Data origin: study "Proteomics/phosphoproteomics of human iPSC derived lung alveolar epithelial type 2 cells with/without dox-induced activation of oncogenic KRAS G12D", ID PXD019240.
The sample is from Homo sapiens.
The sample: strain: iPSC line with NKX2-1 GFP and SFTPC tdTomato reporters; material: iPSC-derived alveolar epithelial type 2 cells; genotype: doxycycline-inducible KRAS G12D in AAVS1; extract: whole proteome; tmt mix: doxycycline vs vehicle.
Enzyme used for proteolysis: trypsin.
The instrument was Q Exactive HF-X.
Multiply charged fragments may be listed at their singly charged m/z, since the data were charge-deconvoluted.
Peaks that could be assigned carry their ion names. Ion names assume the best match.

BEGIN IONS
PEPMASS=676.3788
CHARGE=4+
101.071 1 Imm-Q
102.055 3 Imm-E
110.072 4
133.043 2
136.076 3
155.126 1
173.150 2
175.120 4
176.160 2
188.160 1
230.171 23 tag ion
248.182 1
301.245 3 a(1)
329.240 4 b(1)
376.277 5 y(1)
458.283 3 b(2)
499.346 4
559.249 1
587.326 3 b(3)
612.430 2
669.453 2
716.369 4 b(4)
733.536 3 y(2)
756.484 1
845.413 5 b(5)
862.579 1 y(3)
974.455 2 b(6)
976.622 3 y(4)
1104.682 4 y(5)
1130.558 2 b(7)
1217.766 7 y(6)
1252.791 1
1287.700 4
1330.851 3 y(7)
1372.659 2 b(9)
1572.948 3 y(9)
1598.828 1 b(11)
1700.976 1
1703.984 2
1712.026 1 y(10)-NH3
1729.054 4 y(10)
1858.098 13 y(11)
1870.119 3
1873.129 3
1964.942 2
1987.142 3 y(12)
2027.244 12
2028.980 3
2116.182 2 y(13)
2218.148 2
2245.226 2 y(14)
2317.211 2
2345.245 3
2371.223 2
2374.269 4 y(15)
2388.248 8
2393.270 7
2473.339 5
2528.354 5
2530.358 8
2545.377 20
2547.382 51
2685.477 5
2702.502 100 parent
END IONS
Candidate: (+229.16)-VEEEEERNQILQNEK(+229.16)K(+229.16) [0.99]
Formula: C107[13C]12H199N28[15N]3O39
Mass error: +0.2 ppm
Source protein: Myosin-10 (MYH10, P35580)
Position in protein: 931-946
Species: Homo sapiens